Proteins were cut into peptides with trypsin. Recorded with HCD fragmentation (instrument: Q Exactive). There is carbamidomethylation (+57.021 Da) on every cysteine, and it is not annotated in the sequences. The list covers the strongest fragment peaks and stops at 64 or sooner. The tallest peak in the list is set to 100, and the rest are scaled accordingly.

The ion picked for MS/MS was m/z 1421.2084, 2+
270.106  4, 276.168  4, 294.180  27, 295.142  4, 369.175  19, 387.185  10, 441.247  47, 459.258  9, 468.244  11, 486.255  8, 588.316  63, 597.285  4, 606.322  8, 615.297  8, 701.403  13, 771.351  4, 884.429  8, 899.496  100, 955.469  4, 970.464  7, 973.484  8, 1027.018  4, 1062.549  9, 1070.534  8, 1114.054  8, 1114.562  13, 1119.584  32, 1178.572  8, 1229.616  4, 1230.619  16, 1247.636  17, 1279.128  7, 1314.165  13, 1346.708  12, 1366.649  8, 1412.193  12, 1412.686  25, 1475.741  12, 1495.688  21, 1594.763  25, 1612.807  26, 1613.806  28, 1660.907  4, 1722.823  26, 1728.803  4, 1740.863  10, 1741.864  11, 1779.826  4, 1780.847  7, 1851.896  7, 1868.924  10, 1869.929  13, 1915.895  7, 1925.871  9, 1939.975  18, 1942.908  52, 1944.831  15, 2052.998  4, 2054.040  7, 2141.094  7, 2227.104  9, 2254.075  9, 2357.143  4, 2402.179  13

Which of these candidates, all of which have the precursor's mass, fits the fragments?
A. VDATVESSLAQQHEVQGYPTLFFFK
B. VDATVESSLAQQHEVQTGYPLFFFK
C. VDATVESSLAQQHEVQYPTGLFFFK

A
Count the b and y ions that match: 32 for A, 28 for B and 28 for C.

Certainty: 99%
Peaks accounted for: 276.17 -> y2-18 | 294.18 -> y2 | 295.14 -> int. FF | 369.18 -> b4-18 | 387.19 -> b4 | 441.25 -> y3 | 459.26 -> int. PTLF | 468.24 -> b5-18 | 486.26 -> b5 | 588.32 -> y4 | 597.29 -> b6-18 | 606.32 -> int. PTLFF | 615.30 -> b6 | 701.40 -> y5 | 771.35 -> b8-18 | 884.43 -> b9-18 | 899.50 -> y7 | 955.47 -> b10-18 | 973.48 -> b10 | 1027.02 -> y17(2+) | 1062.55 -> y8 | 1070.53 -> y18(2+) | 1114.05 -> y19(2+) | 1114.56 -> y19(2+) isotope | 1119.58 -> y9 | 1178.57 -> y20(2+) | 1229.62 -> b12 | 1230.62 -> y10-17 | 1247.64 -> y10 | 1314.17 -> y23(2+) | 1346.71 -> y11 | 1366.65 -> b13 | 1412.19 -> p-18(2+) | 1412.69 -> p-17(2+) | 1475.74 -> y12 | 1495.69 -> b14 | 1594.76 -> b15 | 1612.81 -> y13 | 1613.81 -> y13 isotope | 1722.82 -> b16 | 1740.86 -> y14 | 1741.86 -> y14 isotope | 1779.83 -> b17 | 1851.90 -> y15-17 | 1868.92 -> y15 | 1869.93 -> y15 isotope | 1925.87 -> b18-17 | 1939.98 -> y16 | 1942.91 -> b18 | 2227.10 -> y19 | 2254.08 -> b21